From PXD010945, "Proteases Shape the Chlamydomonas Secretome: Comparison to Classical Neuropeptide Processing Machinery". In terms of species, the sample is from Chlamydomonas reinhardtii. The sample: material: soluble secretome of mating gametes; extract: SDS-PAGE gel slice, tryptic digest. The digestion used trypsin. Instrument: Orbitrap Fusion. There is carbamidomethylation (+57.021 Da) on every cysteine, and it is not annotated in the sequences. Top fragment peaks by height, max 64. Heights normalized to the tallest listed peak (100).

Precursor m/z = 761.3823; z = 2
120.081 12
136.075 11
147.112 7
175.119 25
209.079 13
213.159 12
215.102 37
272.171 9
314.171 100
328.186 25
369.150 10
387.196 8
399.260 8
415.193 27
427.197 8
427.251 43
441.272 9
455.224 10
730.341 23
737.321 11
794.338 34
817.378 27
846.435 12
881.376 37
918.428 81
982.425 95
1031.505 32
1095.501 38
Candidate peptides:
1. VDVLITSGGVSM(ox)GDR [secure]
Modified residues: oxidation on M12 | Elemental formula: C62H108N18O24S | Monoisotopic mass: 1520.7505 Da | Backbone bonds with an ion: 8 of 14 | Measured neutral mass: 1520.750 Da
Fragment assignments: y1 = 175.119, int. VL = 213.159, b2 = 215.102, b3 = 314.171, int. DVL = 328.186, a4 = 399.260, b4 = 427.251, int. DVLI = 441.272, y8-CH4SO = 730.341, y7 = 737.321, y8 = 794.338, y9-CH4SO = 817.378, y9 = 881.376, y10-CH4SO = 918.428, y10 = 982.425, y11-CH4SO = 1031.505, y11 = 1095.501